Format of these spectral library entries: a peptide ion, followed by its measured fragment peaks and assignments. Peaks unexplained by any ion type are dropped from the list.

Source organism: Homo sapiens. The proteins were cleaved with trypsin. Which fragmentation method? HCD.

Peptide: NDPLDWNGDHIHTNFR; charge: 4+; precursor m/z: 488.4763
```text
110.071 ... 0.750 = imm(H),
120.081 ... 0.358 = imm(F),
159.092 ... 0.607 = imm(W),
175.118 ... 0.226 = y1,
183.150 ... 0.498 = int. PL-CO,
202.083 ... 0.241 = a2,
211.143 ... 0.170 = int. PL,
230.078 ... 0.243 = b2,
326.172 ... 0.306 = int. DPL,
436.236 ... 0.268 = y3,
462.746 ... 0.308 = y7++,
537.278 ... 0.430 = y4,
548.769 ... 0.370 = y9++,
605.791 ... 0.508 = y10++,
674.336 ... 1.000 = y5,
756.337 ... 0.256 = y12++,
787.426 ... 0.260 = y6,
924.488 ... 0.217 = y7
```
Estimated confidence: 0.99

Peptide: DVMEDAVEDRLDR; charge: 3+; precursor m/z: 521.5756
```text
175.119 ... 0.362 = y1,
187.107 ... 1.000 = a2,
280.173 ... 0.234 = y4++,
337.685 ... 0.146 = y5++,
487.255 ... 0.250 = y8++,
544.771 ... 0.162 = y9++,
609.289 ... 0.270 = y10++,
674.812 ... 0.342 = y11++
```
Estimated confidence: 0.99

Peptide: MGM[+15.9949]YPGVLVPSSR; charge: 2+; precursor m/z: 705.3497
```text
136.076 ... 0.181 = imm(Y),
155.081 ... 0.058 = int. PG,
175.119 ... 0.297 = y1,
189.069 ... 0.091 = b2,
244.138 ... 0.048 = y2-H2O,
254.151 ... 0.084 = int. PGV,
272.107 ... 0.053 = b3-CH4SO,
336.105 ... 0.428 = b3,
367.234 ... 0.121 = int. PGVL,
446.235 ... 0.481 = y4,
545.303 ... 0.092 = y5,
658.389 ... 0.183 = y6,
814.481 ... 0.122 = y8,
911.531 ... 1.000 = y9,
1074.597 ... 0.121 = y10
```
Estimated confidence: 0.95
Other contenders: M[+15.9949]GMYPGVLVPSSR (confidence 0.05)

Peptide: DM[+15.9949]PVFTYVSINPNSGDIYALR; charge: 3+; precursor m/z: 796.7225
```text
120.081 ... 0.562 = imm(F),
136.076 ... 0.443 = imm(Y),
175.119 ... 0.510 = y1,
212.104 ... 0.207 = int. NP,
263.072 ... 0.245 = b2,
288.203 ... 0.237 = y2,
522.304 ... 0.112 = y4,
544.773 ... 0.123 = y10-NH3++,
635.390 ... 0.323 = y5,
750.421 ... 0.144 = y6,
807.443 ... 0.174 = y7,
894.462 ... 0.292 = y8,
1008.511 ... 0.232 = y9,
1105.566 ... 1.000 = y10,
1219.612 ... 0.305 = y11
```
Estimated confidence: 0.99

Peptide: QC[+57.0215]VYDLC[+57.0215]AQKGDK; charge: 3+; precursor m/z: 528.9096
```text
129.102 ... 1.000 = y1-H2O,
130.086 ... 0.118 = y1-NH3,
133.043 ... 0.422 = imm(C(cam)),
136.076 ... 0.487 = imm(Y),
147.113 ... 0.189 = y1,
272.070 ... 0.217 = b2-NH3,
319.163 ... 0.086 = y3,
447.258 ... 0.093 = y4,
517.751 ... 0.067 = y9++,
533.217 ... 0.071 = b4-H2O,
599.284 ... 0.072 = y10++,
646.352 ... 0.199 = y6,
648.241 ... 0.222 = b5-H2O,
806.379 ... 0.151 = y7
```
Estimated confidence: 0.99